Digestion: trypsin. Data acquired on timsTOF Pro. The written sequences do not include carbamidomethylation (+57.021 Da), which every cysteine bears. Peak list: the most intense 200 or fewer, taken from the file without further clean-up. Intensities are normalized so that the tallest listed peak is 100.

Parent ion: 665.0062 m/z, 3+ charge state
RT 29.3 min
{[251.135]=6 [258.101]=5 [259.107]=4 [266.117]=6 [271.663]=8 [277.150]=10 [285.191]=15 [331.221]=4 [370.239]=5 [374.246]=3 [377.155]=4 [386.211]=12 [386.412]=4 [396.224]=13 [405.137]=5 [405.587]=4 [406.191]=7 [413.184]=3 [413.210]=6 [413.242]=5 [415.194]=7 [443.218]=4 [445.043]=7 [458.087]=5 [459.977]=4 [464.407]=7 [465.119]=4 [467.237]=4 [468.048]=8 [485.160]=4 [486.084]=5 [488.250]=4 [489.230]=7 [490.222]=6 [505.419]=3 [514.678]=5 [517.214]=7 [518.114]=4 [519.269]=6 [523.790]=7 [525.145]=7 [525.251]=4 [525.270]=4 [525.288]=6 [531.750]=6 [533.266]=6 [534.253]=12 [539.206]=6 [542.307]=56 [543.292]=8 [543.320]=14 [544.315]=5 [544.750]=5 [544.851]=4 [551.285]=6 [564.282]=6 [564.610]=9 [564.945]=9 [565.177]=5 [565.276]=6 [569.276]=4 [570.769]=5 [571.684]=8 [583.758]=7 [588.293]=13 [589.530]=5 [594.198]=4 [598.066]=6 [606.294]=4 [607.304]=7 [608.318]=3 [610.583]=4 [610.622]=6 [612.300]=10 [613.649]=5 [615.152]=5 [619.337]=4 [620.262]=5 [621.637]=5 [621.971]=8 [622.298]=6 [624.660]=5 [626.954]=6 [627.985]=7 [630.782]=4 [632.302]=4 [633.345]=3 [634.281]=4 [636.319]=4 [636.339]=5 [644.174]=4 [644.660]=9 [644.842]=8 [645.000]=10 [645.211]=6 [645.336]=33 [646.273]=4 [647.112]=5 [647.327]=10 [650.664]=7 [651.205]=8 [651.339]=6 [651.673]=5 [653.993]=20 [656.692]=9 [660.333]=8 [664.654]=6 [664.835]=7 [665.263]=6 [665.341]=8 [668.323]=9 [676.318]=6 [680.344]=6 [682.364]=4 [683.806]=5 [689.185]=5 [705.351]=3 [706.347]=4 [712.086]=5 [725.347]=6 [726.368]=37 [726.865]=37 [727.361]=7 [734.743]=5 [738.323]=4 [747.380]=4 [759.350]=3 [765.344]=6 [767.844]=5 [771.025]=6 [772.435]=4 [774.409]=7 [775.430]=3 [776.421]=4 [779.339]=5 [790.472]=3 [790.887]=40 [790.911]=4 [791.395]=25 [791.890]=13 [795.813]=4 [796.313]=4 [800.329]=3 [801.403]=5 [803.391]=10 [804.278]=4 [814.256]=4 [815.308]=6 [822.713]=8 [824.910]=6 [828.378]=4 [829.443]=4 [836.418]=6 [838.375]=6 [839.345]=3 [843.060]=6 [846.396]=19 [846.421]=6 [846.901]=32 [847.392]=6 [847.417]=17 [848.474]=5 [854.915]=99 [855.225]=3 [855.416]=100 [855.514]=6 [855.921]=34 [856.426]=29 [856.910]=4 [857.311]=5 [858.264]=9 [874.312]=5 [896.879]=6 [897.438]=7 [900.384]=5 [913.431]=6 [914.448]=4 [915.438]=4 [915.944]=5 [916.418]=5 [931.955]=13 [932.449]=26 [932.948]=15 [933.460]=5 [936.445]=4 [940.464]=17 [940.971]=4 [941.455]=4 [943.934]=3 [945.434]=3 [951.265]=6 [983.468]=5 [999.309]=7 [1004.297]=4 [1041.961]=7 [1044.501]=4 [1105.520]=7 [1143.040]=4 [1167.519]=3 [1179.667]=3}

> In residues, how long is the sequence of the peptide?
Length: 15 residues.

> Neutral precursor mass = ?
It is 1991.997 Da, since (m/z − 1.00728) × 3 gives that value.

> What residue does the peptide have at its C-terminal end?
Arginine (R).

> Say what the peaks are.
331.22 y2 +RR | 542.31 y4 +PN | 271.66 y4++ | 531.75 y8++ | 588.29 y9++ +L | 644.84 y10++ +L | 790.89 y12++ +EY | 854.92 y13++ +Q | 940.46 y14++ +K[+43.0058] | 285.19 b2 +LK[+43.0058] | 413.24 b3 +Q | 705.35 b5 +EY | 726.37 b11++ | 525.29 y4-NH3 | 916.42 y7-H2O | 1044.50 y8-H2O | 636.32 y10-NH3++ | 846.42 y13-NH3++ | 931.96 y14-NH3++ | 396.22 b3-NH3 | 525.27 b4-NH3 | 801.40 b6-NH3 | 660.33 b10-NH3++ | 406.19 internal EYL | 534.25 internal QEYL | 726.87 b11++ M+1 | 727.36 b11++ M+2 | 791.40 y12++ M+1 | 791.89 y12++ M+2 | 855.42 y13++ M+1 | 855.92 y13++ M+2 | 856.43 y13++ M+3 | 932.45 y14-NH3++ M+1 | 932.95 y14-NH3++ M+2 | 940.97 y14++ M+1

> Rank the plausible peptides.
LK[+43.0058]QEYLLQYNDPNRR, probable

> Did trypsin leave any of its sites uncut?
Missed sites: 1, after R14.

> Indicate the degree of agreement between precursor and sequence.
The error is -10.5 ppm relative to the theoretical m/z of 665.0132.